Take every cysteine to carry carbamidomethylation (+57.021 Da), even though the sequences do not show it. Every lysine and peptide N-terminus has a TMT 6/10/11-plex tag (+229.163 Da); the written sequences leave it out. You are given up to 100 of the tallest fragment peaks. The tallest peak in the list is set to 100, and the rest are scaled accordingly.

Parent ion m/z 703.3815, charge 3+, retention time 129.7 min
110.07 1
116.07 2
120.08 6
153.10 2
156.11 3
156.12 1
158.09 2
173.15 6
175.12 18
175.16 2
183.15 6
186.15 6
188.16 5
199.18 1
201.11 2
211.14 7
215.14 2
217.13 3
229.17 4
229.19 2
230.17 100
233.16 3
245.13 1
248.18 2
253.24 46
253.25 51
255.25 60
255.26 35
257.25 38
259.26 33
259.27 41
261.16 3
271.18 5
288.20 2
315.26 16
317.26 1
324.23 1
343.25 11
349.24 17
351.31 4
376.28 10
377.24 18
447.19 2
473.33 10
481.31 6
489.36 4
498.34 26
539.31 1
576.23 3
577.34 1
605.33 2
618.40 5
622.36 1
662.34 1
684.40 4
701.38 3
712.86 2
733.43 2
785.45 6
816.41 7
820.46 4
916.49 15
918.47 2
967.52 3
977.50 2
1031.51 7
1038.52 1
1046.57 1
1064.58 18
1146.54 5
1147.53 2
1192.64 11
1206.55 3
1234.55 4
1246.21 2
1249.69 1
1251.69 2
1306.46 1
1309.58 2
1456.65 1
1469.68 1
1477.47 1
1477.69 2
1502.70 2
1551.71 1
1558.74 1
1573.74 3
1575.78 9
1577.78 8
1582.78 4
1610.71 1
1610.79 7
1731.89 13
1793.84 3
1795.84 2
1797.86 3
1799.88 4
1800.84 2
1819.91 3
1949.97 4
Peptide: FPMKDDMTGEPLIR 99%
Theoretical neutral mass: 2107.1212 Da
Error: +0.7 ppm
Protein match: Adenylate kinase (MGAL_10B014075, A0A8B6GKD6)
Organism: Mytilus galloprovincialis
Matched peaks:
| m/z | ion |
|---|---|
| 120.08 | Imm-F |
| 158.09 | y1-NH3 |
| 175.12 | y1 |
| 230.17 | whole tag |
| 271.18 | y2-NH3 |
| 288.20 | y2 |
| 324.23 | internal-PLI |
| 349.24 | a1 |
| 377.24 | b1 |
| 481.31 | y4-NH3 |
| 498.34 | y4 |
| 539.31 | b5++ |
| 577.34 | a3 |
| 605.33 | b3 |
| 662.34 | b7++ |
| 684.40 | y6 |
| 701.38 | internal-PMKD |
| 712.86 | b8++ |
| 785.45 | y7 |
| 816.41 | internal-PMKDD |
| 916.49 | y8 |
| 1031.51 | y9 |
| 1146.54 | y10 |
| 1192.64 | b6 |
| 1610.79 | b10 |
| 1731.89 | y13 |

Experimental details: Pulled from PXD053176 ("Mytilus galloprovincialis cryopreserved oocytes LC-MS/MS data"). Sample origin: Mytilus galloprovincialis. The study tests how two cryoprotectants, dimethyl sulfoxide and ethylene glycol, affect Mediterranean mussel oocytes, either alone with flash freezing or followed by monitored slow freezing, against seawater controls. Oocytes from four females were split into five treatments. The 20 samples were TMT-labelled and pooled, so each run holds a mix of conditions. Conditions of this sample: material: oocytes; multiplexed conditions: seawater control, DMSO 1.5 M, ethylene glycol 1.5 M, each cryoprotectant with flash freezing or monitored slow freezing; fraction: 5. Peptides were generated by digestion with trypsin. Spectra from LTQ Orbitrap Elite.